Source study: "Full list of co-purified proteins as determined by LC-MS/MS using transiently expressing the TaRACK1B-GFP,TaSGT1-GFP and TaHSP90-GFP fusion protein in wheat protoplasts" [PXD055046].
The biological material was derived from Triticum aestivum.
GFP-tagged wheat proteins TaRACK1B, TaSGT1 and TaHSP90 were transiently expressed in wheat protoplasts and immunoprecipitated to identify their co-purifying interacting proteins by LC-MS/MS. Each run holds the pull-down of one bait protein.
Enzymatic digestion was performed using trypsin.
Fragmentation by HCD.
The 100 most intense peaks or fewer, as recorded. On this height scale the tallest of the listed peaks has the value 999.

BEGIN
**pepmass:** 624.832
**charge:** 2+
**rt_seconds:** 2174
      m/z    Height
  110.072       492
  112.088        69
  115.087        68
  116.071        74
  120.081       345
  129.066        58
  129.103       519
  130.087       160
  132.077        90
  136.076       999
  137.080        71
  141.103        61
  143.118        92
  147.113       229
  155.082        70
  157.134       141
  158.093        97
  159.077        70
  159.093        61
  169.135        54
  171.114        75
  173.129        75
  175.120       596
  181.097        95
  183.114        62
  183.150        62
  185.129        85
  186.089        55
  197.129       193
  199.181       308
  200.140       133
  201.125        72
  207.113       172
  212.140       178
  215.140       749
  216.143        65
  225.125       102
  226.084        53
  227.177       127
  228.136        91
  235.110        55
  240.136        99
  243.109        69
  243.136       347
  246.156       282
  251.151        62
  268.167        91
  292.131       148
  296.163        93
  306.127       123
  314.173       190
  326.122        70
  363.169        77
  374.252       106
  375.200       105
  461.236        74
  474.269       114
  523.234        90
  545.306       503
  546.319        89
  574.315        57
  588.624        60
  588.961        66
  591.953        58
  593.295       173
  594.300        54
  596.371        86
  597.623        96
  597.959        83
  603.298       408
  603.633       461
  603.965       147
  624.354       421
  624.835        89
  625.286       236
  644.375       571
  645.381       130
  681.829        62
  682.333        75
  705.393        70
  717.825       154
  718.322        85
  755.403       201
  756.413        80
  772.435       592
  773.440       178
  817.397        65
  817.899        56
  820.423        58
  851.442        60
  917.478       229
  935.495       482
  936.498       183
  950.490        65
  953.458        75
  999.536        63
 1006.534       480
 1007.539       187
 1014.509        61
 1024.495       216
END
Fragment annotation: R-NH3 immonium (112.088); Y immonium (136.076); Y immonium iso1 (137.080); internal VA-CO (143.118); internal LA-CO (157.134); y1-NH3 (158.093); internal VA (171.114); y1 (175.120); internal LA (185.129); internal QV-CO (200.140); internal AY-CO (207.113); a2 (215.140); a2 iso1 (216.143); b2-H2O (225.125); internal QV (228.136); internal AY (235.110); b2 (243.136); y2 (246.156); internal YQ (292.131); b3-H2O (296.163); b3 (314.173); internal AYQ (363.169); y3 (375.200); y4 (474.269); y5 (545.306); parent²⁺ (624.835); y6 (644.375); y6 iso1 (645.381); y7-NH3 (755.403); y7-NH3 iso1 (756.413); y7 (772.435); y7 iso1 (773.440); y8 (935.495); y8 iso1 (936.498); y9 (1006.534); y9 iso1 (1007.539)
Candidates: {"ELAYQVAVEAR": "very strong"}
Bonds covered: 9 of 10 | Observed mass: 1247.649 Da